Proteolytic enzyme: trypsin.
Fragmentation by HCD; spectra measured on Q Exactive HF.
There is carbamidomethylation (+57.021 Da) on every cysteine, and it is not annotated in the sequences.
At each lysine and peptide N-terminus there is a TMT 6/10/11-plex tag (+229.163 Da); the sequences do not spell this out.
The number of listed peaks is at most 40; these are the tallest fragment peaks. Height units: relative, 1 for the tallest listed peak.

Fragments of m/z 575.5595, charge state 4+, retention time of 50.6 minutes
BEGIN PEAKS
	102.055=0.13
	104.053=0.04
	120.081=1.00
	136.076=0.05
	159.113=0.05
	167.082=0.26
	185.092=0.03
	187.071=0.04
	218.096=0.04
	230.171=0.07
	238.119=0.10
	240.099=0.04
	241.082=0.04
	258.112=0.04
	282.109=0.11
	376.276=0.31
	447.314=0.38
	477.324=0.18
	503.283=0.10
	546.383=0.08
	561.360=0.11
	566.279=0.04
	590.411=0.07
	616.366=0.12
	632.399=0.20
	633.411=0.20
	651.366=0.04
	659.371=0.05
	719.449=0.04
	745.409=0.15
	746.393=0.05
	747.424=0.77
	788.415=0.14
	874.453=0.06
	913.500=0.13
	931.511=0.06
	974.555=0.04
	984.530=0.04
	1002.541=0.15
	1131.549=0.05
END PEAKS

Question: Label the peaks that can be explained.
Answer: y1 376.28, y2 447.31, y3 546.38, y4 633.41, b2 503.28, b3 616.37, b4 745.41, b5 874.45, b7 1131.55, imm E 102.06, imm M 104.05, imm F 120.08, tag ion 230.17

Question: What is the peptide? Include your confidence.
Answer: {"SWIEEQEMGSFLSVAK": "99%"}
Probably co-isolated: FPNAEFAEITK, 3+, precursor 575.66. Ions: y2 477.32, y3 590.41, b4 659.37, y4 719.45, b5 788.42